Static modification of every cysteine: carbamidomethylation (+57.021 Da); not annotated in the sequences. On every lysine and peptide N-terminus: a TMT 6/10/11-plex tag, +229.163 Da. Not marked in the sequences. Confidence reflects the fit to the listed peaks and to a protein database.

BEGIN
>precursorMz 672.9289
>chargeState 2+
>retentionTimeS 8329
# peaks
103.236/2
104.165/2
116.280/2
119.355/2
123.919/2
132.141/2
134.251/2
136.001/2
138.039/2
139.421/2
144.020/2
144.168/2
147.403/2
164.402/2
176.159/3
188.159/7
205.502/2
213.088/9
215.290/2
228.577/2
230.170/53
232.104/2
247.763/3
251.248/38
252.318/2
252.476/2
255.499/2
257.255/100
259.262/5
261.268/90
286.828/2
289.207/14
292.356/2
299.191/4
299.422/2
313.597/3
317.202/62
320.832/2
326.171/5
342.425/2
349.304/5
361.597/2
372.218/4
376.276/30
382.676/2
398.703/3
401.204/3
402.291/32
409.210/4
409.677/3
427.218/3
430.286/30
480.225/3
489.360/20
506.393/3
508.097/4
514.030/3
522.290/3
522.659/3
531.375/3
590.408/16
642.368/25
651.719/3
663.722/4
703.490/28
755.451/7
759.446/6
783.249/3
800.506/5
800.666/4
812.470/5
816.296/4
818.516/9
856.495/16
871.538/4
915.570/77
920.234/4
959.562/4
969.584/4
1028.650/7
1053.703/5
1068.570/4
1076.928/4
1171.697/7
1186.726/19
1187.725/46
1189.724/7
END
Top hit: SIPDLTLK (confident)
Modified residues: only the fixed ones
Calculated mass: 1343.8430 Da
Explained intensity: 48%
Bond coverage: 7 of 7
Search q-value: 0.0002
Precursor neutral mass: 1343.843 Da
Order taken from the database: none
What each peak is: y1+ 376.276, y2+ 489.360, y3+ 590.408, y4+ 703.490, y5+ 818.516, y6+ 915.570, y7+ 1028.650, b1+ 317.202, b2+ 430.286, b4+ 642.368, b5+ 755.451, b6+ 856.495, b7+ 969.584, y5-H2O+ 800.506, a1+ 289.207, a2+ 402.291, PD internal 213.088, IPD internal 326.171, PDLT internal 427.218, whole tag 230.170

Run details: The sample was sourced from Mytilus galloprovincialis. Experimental condition: run type: fraction series; material: gills; mixed conditions: control, solvent control (acetone) and TDCPP 10 µg/L at 7 and 28 days; extract: high pH reversed-phase peptide fraction; fraction: fraction 6. The digesting enzyme was trypsin. These spectra were measured on LTQ Orbitrap Elite.